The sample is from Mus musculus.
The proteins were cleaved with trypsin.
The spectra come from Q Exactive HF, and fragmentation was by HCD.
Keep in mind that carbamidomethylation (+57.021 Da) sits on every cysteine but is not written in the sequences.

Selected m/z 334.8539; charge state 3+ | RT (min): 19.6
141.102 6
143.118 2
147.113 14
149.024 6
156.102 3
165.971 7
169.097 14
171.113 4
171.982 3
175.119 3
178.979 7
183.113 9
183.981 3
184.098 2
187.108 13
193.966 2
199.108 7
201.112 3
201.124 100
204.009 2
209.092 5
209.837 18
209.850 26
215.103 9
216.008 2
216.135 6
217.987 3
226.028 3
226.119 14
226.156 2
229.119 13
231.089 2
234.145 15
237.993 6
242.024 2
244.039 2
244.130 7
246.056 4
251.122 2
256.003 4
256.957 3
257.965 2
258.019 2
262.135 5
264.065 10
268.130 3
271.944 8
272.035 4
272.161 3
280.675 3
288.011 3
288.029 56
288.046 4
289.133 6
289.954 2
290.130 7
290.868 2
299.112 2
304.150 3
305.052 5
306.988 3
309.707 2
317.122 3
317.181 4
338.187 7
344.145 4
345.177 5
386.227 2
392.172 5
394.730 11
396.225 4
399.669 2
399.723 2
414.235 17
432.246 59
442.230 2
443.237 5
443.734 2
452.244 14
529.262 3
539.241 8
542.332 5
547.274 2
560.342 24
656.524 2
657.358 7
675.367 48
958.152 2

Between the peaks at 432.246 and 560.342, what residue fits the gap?
The gap is 128.096, which matches lysine (K), residue mass 128.095.

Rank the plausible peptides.
VDLDKPTSK
Certainty: 99%

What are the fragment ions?
y4 at 432.246, y6 at 675.367, y5 at 560.342, y4-H2O at 414.235, y2 at 234.145, y8++ at 452.244, y1 at 147.113, a2 at 187.108, y7++ at 394.730, b2 at 215.103, y6++ at 338.187, y6-H2O at 657.358, y2-H2O at 216.135, y8-H2O++ at 443.237, y5-H2O at 542.332, internal DLD at 344.145, y3-H2O at 317.181, y5++ at 280.675, y5-NH3++ at 272.161, internal DKPT at 442.230, y8-NH3++ at 443.734

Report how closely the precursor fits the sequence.
Theoretical m/z 334.8537; mass error +0.5 ppm.

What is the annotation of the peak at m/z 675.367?
The identity of the m/z 675.367 peak is y6: the last 6 residues (DKPTSK), charge 1+.

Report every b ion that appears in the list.
b2.

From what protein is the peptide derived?
Trans-Golgi network integral membrane protein 1 (Tgoln1, Q62313), residues 172 to 180 (not unique: other genes encoding it, 1).